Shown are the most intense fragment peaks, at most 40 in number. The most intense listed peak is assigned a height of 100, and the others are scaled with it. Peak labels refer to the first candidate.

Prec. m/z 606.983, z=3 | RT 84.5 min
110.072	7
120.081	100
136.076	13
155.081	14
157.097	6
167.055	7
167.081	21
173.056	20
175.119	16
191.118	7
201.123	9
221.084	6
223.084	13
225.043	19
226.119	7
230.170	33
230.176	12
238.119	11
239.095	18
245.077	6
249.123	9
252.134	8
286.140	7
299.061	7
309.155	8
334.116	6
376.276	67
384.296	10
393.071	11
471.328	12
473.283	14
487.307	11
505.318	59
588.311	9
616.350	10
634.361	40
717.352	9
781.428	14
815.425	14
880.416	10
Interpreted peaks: y1 +K[TMT6plex] = 376.28, y2 +E = 505.32, y3 +E = 634.36, y4 +F = 781.43, b2 +GP = 155.08, b3 +A = 226.12, y2-H2O = 487.31, y3-H2O = 616.35, b4-H2O = 309.16, internal TV = 201.12, internal ED = 245.08, immonium F = 120.08, tag ion = 230.17
Sequence: GPATVEDLPSAFEEK[TMT6plex] (prob. 90%)
Mods: a TMT 6/10/11-plex tag on K15
Calculated monoisotopic mass: 1817.9250 Da
Share of listed intensity explained: 56%
Backbone bonds with an ion: 6 of 14
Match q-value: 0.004
Precursor neutral mass: 1817.927 Da

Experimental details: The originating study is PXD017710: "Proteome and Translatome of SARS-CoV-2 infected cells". The sample originates from Homo sapiens. Sample details: run type: fraction series; material: cells; fraction: 1. Protease: trypsin. MS/MS on Q Exactive HF, fragmentation by HCD.